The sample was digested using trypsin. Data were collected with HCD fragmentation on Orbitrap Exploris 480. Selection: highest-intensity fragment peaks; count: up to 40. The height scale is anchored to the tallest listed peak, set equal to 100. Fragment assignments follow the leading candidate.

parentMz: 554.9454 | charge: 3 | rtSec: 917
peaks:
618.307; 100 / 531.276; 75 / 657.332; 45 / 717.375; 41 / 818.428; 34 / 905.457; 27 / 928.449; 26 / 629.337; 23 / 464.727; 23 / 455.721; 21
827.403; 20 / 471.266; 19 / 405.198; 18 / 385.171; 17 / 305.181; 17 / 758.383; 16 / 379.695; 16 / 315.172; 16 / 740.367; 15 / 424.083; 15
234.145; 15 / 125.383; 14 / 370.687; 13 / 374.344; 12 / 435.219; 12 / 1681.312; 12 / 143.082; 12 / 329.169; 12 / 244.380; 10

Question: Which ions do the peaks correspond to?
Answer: {"y2 +SK": 234.145, "y3 +A": 305.181, "y5 +PE": 531.276, "y6 +S": 618.307, "y7 +V": 717.375, "y8 +T": 818.428, "y9 +S": 905.457, "b4": 471.266, "b6 +GE": 657.332, "b6++": 329.169, "b7 +T": 758.383, "b7++": 379.695, "b7-H2O": 740.367, "b7-H2O++": 370.687, "b8-H2O": 827.403, "b9-H2O": 928.449, "b9-H2O++": 464.727, "a6": 629.337, "internal SPEA": 385.171}

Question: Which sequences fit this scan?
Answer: RKADGETSTVSPEASK - 99%

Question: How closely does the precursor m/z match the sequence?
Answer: Theoretical m/z = 554.9480, thus error = -4.6 ppm.